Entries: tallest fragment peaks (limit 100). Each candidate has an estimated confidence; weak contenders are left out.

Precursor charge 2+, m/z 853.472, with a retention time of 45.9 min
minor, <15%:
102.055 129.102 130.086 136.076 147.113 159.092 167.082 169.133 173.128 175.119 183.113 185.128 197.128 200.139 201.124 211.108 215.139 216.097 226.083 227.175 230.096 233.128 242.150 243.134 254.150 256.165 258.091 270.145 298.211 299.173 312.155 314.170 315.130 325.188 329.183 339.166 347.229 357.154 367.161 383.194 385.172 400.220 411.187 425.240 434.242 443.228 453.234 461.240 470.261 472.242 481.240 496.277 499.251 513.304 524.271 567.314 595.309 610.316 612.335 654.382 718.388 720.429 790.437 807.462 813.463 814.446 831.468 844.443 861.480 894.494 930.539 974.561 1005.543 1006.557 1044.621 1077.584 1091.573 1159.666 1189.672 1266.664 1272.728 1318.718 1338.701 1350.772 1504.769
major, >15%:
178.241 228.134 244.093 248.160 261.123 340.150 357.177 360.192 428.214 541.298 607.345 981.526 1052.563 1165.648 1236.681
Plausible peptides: {"LNEIALASSSLPYVTK": "high"}
Explained intensity: 68%; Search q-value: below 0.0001; Observed mass: 1704.929 Da
Explained peaks:
147.113: y1
248.160: y2
347.229: y3
607.345: y5
720.429: y6
807.462: y7
894.494: y8
981.526: y9
1052.563: y10
1165.648: y11
1236.681: y12
228.134: b2
357.177: b3
470.261: b4
541.298: b5
654.382: b6
129.102: y1-H2O
130.086: y1-NH3
790.437: y7-NH3
211.108: b2-NH3
339.166: b3-H2O
340.150: b3-NH3
453.234: b4-NH3
524.271: b5-NH3
200.139: a2
329.183: a3
513.304: a5
173.128: internal SL-CO
183.113: internal SL-H2O
185.128: internal IA
201.124: internal SL
215.139: internal EI-CO
216.097: internal NE-CO
226.083: internal NE-H2O
233.128: internal PY-CO
243.134: internal EI
244.093: internal NE
256.165: internal ALA
261.123: internal PY
298.211: internal IAL
314.170: internal EIA
360.192: internal PYV
428.214: internal NEIA
461.240: internal SLPY
102.055: imm. E
136.076: imm. Y

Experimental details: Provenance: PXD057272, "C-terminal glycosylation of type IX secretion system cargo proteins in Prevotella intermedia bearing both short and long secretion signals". The sample material stems from Prevotella intermedia ATCC 25611 = DSM 20706. Sample conditions: strain: ATCC 25611; medium: brain-heart infusion and tryptic soy broth with hemin, vitamin K and cysteine; time: 24 h growth. The proteins had been digested by trypsin. Tandem mass spectra were obtained on Orbitrap Fusion Lumos.